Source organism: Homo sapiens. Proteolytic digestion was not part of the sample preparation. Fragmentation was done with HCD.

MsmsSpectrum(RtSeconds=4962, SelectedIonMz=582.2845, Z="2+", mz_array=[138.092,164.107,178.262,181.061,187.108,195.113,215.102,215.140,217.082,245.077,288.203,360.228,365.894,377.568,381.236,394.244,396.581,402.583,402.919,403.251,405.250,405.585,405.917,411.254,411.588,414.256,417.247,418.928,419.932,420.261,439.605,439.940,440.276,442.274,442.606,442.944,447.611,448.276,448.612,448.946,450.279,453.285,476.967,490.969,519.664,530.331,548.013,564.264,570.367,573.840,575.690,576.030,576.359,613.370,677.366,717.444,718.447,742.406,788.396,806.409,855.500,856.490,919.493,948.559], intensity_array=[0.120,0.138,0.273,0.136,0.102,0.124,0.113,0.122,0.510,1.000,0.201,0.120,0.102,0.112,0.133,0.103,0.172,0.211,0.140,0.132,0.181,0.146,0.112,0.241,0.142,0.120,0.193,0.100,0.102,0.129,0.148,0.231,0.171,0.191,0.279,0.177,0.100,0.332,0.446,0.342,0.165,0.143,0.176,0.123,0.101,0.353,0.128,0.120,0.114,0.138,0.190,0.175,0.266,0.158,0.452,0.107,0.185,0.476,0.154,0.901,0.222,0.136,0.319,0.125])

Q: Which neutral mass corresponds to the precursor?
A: Take the m/z, subtract 1.00728, multiply what remains by 2, and you get 1162.554 Da.

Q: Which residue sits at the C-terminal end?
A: Leucine or isoleucine [L/I].

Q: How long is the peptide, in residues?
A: 9 residues.

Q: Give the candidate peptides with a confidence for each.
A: DEIEM[+15.9949]LERL
Match confidence: 0.99
Close rivals: n/a

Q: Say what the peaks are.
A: y2 288.20, y3 417.25, y4 530.33, y5 677.37, y6 806.41, y7 919.49, b2 245.08, y5-CH4SO 613.37, y6-CH4SO 742.41, y6-H2O 788.40, y7-CH4SO 855.50, a2 217.08

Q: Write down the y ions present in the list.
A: y2, y3, y4, y5, y6 and y7.

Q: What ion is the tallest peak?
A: Assignment for m/z 245.077: b2, i.e. the first 2 residues (DE), charge 1+.

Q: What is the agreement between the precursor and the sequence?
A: Calculated m/z 582.2843 implies an error of +0.4 ppm.